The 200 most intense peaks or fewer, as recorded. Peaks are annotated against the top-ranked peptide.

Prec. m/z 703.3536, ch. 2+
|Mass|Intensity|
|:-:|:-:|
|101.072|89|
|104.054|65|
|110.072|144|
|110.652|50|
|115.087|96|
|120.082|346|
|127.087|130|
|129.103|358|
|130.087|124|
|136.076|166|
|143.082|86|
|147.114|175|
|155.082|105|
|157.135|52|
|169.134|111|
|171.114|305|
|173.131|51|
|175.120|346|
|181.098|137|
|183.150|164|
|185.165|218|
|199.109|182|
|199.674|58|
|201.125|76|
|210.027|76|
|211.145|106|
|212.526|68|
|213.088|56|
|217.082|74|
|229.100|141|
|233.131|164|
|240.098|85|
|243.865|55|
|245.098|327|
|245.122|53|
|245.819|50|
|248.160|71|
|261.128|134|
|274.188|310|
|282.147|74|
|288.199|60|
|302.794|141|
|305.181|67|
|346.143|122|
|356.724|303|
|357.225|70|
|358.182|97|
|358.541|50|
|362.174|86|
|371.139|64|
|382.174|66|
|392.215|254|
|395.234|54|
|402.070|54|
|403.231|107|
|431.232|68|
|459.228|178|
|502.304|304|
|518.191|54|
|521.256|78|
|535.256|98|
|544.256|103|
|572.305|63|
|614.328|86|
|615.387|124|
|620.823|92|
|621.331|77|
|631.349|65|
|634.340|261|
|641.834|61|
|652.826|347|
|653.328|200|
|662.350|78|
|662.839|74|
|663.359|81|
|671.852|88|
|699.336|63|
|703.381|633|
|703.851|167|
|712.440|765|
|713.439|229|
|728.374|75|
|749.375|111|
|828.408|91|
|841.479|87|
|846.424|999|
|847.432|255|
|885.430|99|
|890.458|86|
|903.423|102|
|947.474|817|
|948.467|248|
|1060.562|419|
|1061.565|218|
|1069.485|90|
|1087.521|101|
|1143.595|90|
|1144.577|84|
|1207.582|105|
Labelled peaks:
- 104.054: imm M
- 129.103: y(1)-H2O
- 130.087: y(1)-NH3
- 147.114: y(1)
- 171.114: a(2)
- 181.098: b(2)-H2O
- 199.109: b(2)
- 248.160: y(2)
- 282.147: b(3)-CH4SO
- 305.181: y(3)
- 346.143: b(3)
- 358.182: internal PM[Oxidation]I
- 362.174: internal M[Oxidation]IT
- 392.215: y(4)
- 431.232: a(4)
- 459.228: b(4)
- 521.256: y(5)
- 620.823: y(12)-CH4SO²⁺
- 634.340: y(6)
- 652.826: y(12)²⁺
- 653.328: y(12)²⁺+i
- 749.375: y(7)
- 828.408: y(8)-H2O
- 846.424: y(8)
- 847.432: y(8)+i
- 885.430: b(8)
- 947.474: y(9)
- 1060.562: y(10)
- 1061.565: y(10)+i
- 1143.595: y(11)-CH4SO
- 1207.582: y(11)
Possible identities:
  TPM[Oxidation]ITPDLESGTK - 0.99
Molecular formula: C59H100N14O23S; Precursor error: +8.5 ppm; Backbone bonds with an ion: 12 of 12; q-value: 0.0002

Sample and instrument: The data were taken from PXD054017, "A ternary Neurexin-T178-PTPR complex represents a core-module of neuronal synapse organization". Species in the dataset: Mus musculus and Rattus norvegicus. Proteins were cut into peptides with trypsin. The data were collected using HCD fragmentation.